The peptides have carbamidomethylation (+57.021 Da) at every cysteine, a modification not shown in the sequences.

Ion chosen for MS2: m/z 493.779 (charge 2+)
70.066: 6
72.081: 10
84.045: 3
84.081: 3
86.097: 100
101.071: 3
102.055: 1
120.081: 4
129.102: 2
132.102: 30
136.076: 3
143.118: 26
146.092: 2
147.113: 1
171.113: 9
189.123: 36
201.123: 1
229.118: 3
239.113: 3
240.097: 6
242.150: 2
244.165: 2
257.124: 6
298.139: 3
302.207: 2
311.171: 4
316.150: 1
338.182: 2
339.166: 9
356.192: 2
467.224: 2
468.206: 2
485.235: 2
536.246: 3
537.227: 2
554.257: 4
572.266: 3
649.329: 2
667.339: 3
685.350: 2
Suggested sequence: QQVESILGL
Confidence in the match: 99%
Competing matches: none
Modified residues: none
Explained intensity: 80%
Bond coverage: 7 of 8
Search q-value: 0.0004
Protein match: Threonine synthase (Cthe_1381, A3DF84)
Taxon: Acetivibrio thermocellus
Observed mass: 985.543 Da
Residues whose order the peaks leave open: none
Identified fragments: 132.10 y1+; 189.12 y2+; 302.21 y3+; 257.12 b2+; 356.19 b3+; 485.24 b4+; 572.27 b5+; 685.35 b6+; 171.11 y2-H2O+; 239.11 b2-H2O+; 240.10 b2-NH3+; 338.18 b3-H2O+; 339.17 b3-NH3+; 467.22 b4-H2O+; 468.21 b4-NH3+; 554.26 b5-H2O+; 667.34 b6-H2O+; 101.07 a1+; 201.12 int. SI; 229.12 int. VE; 298.14 int. VES-H2O; 316.15 int. VES; 72.08 Imm-V; 84.05 Imm-E-H2O; 86.10 Imm-L/I; 102.06 Imm-E

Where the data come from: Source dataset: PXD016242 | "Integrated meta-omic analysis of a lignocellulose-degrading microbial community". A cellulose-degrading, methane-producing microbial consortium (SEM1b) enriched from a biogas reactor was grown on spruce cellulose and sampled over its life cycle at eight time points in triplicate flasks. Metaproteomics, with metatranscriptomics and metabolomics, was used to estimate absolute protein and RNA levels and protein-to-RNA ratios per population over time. Sample details: organism: SEM1b microbial consortium (Ruminiclostridium thermocellum, Coprothermobacter proteolyticus, Methanothermobacter thermautotrophicus and others); material: cells from culture; medium: spruce cellulose medium; time: 18 h. Enzymatic digestion was performed using trypsin. The fragmentation method was HCD, and the measurements were made on Q Exactive.